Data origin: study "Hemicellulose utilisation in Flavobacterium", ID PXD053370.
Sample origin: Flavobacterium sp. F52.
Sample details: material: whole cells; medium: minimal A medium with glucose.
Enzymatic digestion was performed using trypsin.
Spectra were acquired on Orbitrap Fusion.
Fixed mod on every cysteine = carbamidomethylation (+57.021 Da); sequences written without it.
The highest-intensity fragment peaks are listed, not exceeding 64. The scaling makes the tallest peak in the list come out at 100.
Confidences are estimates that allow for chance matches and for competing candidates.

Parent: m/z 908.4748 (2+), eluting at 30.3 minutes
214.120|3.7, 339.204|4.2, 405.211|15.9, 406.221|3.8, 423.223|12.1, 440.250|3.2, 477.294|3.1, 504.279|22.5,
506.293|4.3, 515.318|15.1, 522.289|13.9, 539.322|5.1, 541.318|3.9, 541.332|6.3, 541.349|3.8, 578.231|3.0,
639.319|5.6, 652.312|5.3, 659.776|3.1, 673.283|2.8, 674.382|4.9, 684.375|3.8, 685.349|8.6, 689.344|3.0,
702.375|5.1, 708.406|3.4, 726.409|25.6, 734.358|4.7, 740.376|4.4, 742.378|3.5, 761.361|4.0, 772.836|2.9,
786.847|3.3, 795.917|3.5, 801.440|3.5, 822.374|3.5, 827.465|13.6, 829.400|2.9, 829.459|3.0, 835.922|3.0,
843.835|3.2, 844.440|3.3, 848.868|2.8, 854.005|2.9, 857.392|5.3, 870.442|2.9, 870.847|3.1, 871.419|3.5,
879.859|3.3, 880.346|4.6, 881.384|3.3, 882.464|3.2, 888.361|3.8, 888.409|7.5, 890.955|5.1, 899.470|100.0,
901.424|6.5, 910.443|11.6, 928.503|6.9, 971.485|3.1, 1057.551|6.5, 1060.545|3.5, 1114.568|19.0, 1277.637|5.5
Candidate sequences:
- QPITVYGETTPNPSALK, probability 99%
Modifications: none | Share of listed intensity explained: 60% | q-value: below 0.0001 | Order not shown by the fragments: P11-N12, P13-K17
Explained peaks: parent-H2O^2 at 899.470, y7 at 726.409, y11 at 1114.568, y5 at 515.318, b5-NH3 at 522.289, y8 at 827.465, b4-NH3 at 423.223, b6-NH3 at 685.349, y9 at 928.503, y10 at 1057.551, y12^2 at 639.319, y12 at 1277.637, b5 at 539.322, b6 at 702.375, a6 at 674.382, b3 at 339.204, b6-H2O at 684.375, y15^2 at 795.917, b8-NH3 at 871.419, b7-NH3 at 742.378, y7-H2O at 708.406, y16^2 at 844.440, b4 at 440.250, b9-H2O at 971.485, y16-NH3^2 at 835.922, b8-H2O at 870.442